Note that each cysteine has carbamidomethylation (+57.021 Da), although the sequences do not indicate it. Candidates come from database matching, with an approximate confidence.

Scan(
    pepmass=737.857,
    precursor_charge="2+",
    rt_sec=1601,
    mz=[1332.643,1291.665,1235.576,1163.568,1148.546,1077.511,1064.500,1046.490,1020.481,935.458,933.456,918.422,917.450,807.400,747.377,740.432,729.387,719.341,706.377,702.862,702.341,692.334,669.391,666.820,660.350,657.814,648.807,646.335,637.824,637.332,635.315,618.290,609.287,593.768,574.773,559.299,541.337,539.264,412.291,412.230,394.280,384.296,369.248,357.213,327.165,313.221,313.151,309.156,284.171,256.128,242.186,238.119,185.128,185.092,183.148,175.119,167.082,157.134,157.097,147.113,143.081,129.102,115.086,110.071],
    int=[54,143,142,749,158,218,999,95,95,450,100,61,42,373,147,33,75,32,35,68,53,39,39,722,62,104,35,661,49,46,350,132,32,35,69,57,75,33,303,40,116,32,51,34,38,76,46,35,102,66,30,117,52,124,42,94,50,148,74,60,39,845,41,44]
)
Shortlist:
#1 AAPSAGSWSTFQHK	99%
Modified residues: none | Chemical formula: C66H95N19O20 | Theoretical neutral mass: 1473.7001 Da | Backbone bonds with an ion: 13 of 13 | Precursor neutral mass: 1473.699 Da | Order not shown by the fragments: none
Peak labels: 147.113 -> y1 | 284.171 -> y2 | 412.230 -> y3 | 559.299 -> y4 | 660.350 -> y5 | 747.377 -> y6 | 933.456 -> y7 | 1020.481 -> y8 | 1077.511 -> y9 | 539.264 -> y9++ | 1148.546 -> y10 | 574.773 -> y10++ | 1235.576 -> y11 | 618.290 -> y11++ | 1332.643 -> y12 | 666.820 -> y12++ | 702.341 -> y13++ | 143.081 -> b2 | 327.165 -> b4 | 129.102 -> y1-H2O | 609.287 -> y11-H2O++ | 657.814 -> y12-H2O++ | 309.156 -> b4-H2O | 115.086 -> a2 | 238.119 -> internal APS-H2O | 256.128 -> internal APS | 313.151 -> internal PSAG | 110.071 -> immonium H

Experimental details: The sample: run type: standard. Peptides were fragmented with HCD. The sample consists of synthetic peptides.